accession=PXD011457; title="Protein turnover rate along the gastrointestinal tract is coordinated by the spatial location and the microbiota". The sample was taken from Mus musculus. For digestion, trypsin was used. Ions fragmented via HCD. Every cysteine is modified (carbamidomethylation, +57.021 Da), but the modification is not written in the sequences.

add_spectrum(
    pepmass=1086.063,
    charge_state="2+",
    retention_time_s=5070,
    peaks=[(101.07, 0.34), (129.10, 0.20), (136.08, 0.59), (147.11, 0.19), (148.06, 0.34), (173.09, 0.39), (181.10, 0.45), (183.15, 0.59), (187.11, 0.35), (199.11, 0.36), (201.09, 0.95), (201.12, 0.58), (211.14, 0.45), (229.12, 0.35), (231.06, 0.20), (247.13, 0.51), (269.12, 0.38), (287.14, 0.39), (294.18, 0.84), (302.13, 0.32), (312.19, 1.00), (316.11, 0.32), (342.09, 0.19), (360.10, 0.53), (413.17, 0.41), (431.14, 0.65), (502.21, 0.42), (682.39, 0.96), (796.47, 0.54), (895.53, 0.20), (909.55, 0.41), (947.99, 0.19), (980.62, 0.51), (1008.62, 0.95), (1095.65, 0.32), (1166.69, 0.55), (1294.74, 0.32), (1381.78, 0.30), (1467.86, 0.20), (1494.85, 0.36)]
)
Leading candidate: LPTISQRIVSAQSLAEDDVE - 99%
Calculated monoisotopic mass: 2170.1117 Da
Bonds covered: 12 of 19
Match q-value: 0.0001
Source protein: Mitochondrial import receptor subunit TOM20 homolog (Tomm20, Q9DCC8)
Precursor neutral mass: 2170.111 Da
Order not fixed by the main ion series: L1-P2, I4-R7, A15-D18
What each peak is:
101.07: Q immonium
148.06: y(1)
173.09: internal-AE-CO
181.10: internal-PT-H2O
183.15: a(2)
187.11: internal-VS
199.11: internal-PT
201.09: internal-AE
201.12: internal-IS
211.14: b(2)
229.12: y(2)-H2O
231.06: internal-DD
247.13: y(2)
269.12: internal-SAQ-H2O
287.14: internal-SAQ
294.18: b(3)-H2O
312.19: b(3)
316.11: internal-AED
342.09: internal-EDD-H2O
360.10: internal-EDD
431.14: internal-AEDD
682.39: b(13)-H2O++
796.47: b(7)
909.55: b(8)
980.62: a(9)
1008.62: b(9)
1095.65: b(10)
1166.69: b(11)
1294.74: b(12)
1381.78: b(13)
1494.85: b(14)